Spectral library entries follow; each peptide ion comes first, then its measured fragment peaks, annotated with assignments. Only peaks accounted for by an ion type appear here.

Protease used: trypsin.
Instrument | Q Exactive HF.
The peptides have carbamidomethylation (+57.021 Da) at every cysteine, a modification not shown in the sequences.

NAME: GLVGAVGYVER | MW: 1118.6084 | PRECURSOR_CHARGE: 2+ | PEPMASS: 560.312
m/z = 949.50; i = 16; ann = y9 | m/z = 850.44; i = 100; ann = y8 | m/z = 793.41; i = 12; ann = y7 | m/z = 722.38; i = 33; ann = y6 | m/z = 623.31; i = 61; ann = y5 | m/z = 566.29; i = 3; ann = y4 |
m/z = 228.13; i = 18; ann = internal VGA | m/z = 175.12; i = 45; ann = y1 | m/z = 171.11; i = 28; ann = b2 | m/z = 143.12; i = 31; ann = a2
Posterior probability: 99%